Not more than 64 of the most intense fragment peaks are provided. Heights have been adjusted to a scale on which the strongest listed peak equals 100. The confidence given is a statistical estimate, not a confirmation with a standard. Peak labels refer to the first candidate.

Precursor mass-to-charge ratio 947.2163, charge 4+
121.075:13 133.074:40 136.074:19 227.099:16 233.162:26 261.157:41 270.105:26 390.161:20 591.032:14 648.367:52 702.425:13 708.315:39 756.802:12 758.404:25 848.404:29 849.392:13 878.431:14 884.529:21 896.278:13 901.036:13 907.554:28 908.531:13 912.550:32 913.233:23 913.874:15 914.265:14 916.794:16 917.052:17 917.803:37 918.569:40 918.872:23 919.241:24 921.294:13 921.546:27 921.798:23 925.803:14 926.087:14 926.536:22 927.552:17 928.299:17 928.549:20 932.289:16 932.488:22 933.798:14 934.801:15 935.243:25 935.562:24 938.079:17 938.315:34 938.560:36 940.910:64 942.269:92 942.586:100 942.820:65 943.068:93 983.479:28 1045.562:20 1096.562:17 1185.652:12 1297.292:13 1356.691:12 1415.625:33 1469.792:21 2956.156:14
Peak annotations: 648.367 y6+ | 983.479 y9+ +GYD | 1415.625 y13+ | 708.315 y13++ | 261.157 b2+ +IF | 1356.691 b12+ | 1469.792 b13+ +I | 233.162 a2+ | 136.074 immonium Y
Sequences that fit:
#1 IFLPDGLLDRSEIPEYLNGEVPGDYGYDPFGLSK - 60%
Neutral mass: 3784.836 Da

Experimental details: The sample: organism: Nicotiana benthamiana. The proteins underwent trypsin digestion. Fragmentation: HCD; instrument: Orbitrap Exploris 480.